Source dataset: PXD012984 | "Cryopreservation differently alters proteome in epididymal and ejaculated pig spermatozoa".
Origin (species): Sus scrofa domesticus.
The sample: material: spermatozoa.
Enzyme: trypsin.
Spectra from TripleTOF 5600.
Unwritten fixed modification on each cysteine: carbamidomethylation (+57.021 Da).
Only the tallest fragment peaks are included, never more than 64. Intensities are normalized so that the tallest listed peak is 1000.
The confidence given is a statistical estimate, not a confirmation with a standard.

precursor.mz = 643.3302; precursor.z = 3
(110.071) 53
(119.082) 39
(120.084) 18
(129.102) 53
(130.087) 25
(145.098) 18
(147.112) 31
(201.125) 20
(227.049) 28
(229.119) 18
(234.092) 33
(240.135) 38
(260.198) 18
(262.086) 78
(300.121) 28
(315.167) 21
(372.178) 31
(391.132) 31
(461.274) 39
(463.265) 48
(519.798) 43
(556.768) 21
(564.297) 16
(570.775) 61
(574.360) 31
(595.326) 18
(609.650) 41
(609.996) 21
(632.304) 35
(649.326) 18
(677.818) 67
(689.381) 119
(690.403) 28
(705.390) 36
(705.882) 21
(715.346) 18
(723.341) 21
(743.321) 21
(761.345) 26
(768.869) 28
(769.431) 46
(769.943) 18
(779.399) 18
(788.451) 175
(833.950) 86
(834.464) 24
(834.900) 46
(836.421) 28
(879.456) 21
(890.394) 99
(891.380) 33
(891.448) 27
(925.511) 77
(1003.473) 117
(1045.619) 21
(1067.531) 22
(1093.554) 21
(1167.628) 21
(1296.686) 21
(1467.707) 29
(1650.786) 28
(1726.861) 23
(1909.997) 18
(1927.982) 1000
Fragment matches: 147.112 y1, 260.198 y2, 461.274 y4, 574.360 y5, 689.381 y6, 788.451 y7, 925.511 y8, 463.265 y8++, 519.798 y9++, 1167.628 y10, 1296.686 y11, 705.390 y12++, 769.431 y13++, 833.950 y14++, 609.650 y15+++, 262.086 b2, 391.132 b3, 632.304 b5, 761.345 b6, 890.394 b7, 1003.473 b8, 570.775 b9++, 677.818 b11++, 1467.707 b12, 834.900 b14++, 891.448 b15++, 129.102 y1-H2O, 130.087 y1-NH3, 372.178 b6-H2O++, 768.869 b13-H2O++, 1650.786 b14-H2O, 234.092 a2, 1927.982 p, 201.125 internal-LS, 229.119 internal-DL, 315.167 internal-LSN, 110.071 imm H
Assignment: TCEKLEELHVDLSNIK (firm, 99%)
Modified residues: only the fixed ones
Molecular formula: C82H138N22O29S
Monoisotopic mass: 1926.9721 Da
Error: -1.7 ppm
Bonds covered: 14 of 15
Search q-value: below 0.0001
Precursor neutral mass: 1926.969 Da
Order taken from the database: S13-N14